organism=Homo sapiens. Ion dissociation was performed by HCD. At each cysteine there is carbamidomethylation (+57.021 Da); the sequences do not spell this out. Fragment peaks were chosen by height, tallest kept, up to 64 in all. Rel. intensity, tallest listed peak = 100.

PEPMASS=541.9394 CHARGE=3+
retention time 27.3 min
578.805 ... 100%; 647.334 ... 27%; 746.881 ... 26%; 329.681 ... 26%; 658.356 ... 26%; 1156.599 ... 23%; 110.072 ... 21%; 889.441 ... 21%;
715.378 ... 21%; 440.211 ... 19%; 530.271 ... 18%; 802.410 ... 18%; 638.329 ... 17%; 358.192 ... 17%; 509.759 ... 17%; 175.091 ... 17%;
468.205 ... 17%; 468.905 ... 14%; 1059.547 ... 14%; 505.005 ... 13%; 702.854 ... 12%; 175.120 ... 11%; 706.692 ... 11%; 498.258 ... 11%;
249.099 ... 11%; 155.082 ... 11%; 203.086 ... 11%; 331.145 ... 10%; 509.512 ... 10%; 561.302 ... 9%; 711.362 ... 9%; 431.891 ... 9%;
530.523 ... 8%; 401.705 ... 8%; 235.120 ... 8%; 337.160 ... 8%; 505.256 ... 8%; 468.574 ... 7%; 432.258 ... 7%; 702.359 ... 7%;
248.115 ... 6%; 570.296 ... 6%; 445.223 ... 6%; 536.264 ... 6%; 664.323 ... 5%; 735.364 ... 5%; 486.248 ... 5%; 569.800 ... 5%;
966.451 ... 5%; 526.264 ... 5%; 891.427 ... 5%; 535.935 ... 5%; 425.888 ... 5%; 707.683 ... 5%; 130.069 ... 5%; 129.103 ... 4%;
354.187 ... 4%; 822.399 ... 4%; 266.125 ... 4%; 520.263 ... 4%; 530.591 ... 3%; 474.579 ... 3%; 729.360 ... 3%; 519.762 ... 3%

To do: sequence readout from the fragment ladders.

The precursor's neutral mass is 1622.796 Da, given m/z 541.9394 and charge 3+.

From the C-terminus, the y series, with water plus one proton (19.018) as its origin:
y1 175.120: +156.102 = R
y3 432.258: +257.138 = a gap that fits E + K, or R + T (order open)
y4 561.302: +129.044 = E
y5 658.356: +97.054 = P
y6 715.378: +57.022 = G
y7 802.410: +87.032 = S
y8 889.441: +87.031 = S
y10 1059.547: +170.106 = a gap that fits A + V, or G + L/I (order open)
y11 1156.599: +97.052 = P
Interval from the last y ion to the full peptide (MH+): 467.20 = an unresolved gap

b series, reading in from the N-terminus, initial value a proton (1.007):
b2 203.086: +202.079 = a gap that fits A + M, or D + S, or T + T (order open)
b3 331.145: +128.059 = Q
b4 468.205: +137.060 = H
b ion 735.364: +267.159 = an unresolved gap
b ion 822.399: +87.035 = S
b ion 966.451: +144.052 = a gap that fits G + S (order open)

Sequence with mass gaps: (202.079 Da)QHP(170.106 Da)SSGPE(257.138 Da)R.

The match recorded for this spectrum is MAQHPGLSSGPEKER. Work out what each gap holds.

202.079 Da is MA, whose residues add up to 202.078.
170.106 Da is GL, whose residues add up to 170.106.
257.138 Da is KE, whose residues add up to 257.138.
Whole peptide: calculated 1622.783 Da, measured 1622.796.

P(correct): 99%
Peak identities: 175.120 = y1 | 432.258 = y3 | 561.302 = y4 | 658.356 = y5 | 329.681 = y5 2+ | 715.378 = y6 | 358.192 = y6 2+ | 802.410 = y7 | 401.705 = y7 2+ | 889.441 = y8 | 445.223 = y8 2+ | 1059.547 = y10 | 1156.599 = y11 | 578.805 = y11 2+ | 647.334 = y12 2+ | 431.891 = y12 3+ | 711.362 = y13 2+ | 474.579 = y13 3+ | 746.881 = y14 2+ | 498.258 = y14 3+ | 203.086 = b2 | 331.145 = b3 | 468.205 = b4 | 735.364 = b7 | 822.399 = b8 | 966.451 = b10 | 569.800 = y11-H2O 2+ | 570.296 = y11-NH3 2+ | 638.329 = y12-H2O 2+ | 702.359 = y13-H2O 2+ | 702.854 = y13-NH3 2+ | 891.427 = b9-H2O | 175.091 = a2 | 440.211 = a4 | 535.935 = p-H2O 3+ | 536.264 = p-NH3 3+ | 155.082 = PG internal | 235.120 = HP internal | 266.125 = QH internal | 110.072 = imm H